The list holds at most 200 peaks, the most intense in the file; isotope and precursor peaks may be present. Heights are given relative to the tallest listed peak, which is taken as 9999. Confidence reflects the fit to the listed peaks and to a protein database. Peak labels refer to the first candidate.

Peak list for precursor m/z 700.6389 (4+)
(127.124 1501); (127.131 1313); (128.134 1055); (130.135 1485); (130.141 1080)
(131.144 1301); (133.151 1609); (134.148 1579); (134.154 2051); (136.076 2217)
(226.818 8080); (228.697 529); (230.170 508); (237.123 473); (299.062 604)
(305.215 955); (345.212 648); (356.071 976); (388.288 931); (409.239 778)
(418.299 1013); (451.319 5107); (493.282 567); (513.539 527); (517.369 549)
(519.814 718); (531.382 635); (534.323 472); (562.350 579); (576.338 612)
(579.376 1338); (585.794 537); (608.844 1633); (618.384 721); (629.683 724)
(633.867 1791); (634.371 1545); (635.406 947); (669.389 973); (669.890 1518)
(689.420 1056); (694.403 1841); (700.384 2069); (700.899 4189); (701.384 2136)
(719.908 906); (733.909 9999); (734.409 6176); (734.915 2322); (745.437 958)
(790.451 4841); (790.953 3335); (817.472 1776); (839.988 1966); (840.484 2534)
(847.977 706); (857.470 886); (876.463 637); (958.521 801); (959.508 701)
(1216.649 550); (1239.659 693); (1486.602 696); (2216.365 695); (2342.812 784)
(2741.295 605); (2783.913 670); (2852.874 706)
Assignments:
- y1, 451.32
- y2, 579.38
- y3, 694.40
- y4, 857.47
- y5, 958.52
- b3^2, 519.81
- b5^2, 633.87
- b6^2, 669.39
- b7^2, 733.91
- b8^2, 790.45
- b9^2, 839.99
- y2-NH3, 562.35
- immonium Y, 136.08
- tag ion, 305.22
- reporter ion, 127.12
- reporter ion, 127.13
- reporter ion, 128.13
- reporter ion, 130.14
- reporter ion, 130.14
- reporter ion, 131.14
- reporter ion, 133.15
- reporter ion, 134.15
- reporter ion, 134.15
- b5^2 isotope, 634.37
- b6^2 isotope, 669.89
- b7^2 isotope, 734.41
- b7^2 2nd isotope, 734.92
- b8^2 isotope, 790.95
- b9^2 isotope, 840.48
Call: (tmtpro)-WK(tmtpro)DLDAEIVYTYDQK(tmtpro) (confidence 99%)
Chemical formula: C111[13C]21H202N22[15N]6O37 | Calculated monoisotopic mass: 2798.5312 Da | Precursor mass error: -1.7 ppm | Explained intensity: 60% | Cleavages seen: 11 of 14 | Protein: DUF3108 domain-containing protein (Bd2103, Q6MLB1) | Protein positions: 237-251 | Measured neutral mass: 2798.526 Da

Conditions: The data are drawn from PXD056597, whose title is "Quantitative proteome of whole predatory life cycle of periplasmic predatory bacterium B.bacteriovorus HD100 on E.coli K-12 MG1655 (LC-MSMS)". The sample analysed here came from Bdellovibrio bacteriovorus HD100. Sample details: strain: HD100 and K-12 MG1655; material: cell pellet; genotype: wild type; medium: Ca/HEPES buffer. enzyme=trypsin. For these measurements the instrument was Orbitrap Fusion Lumos.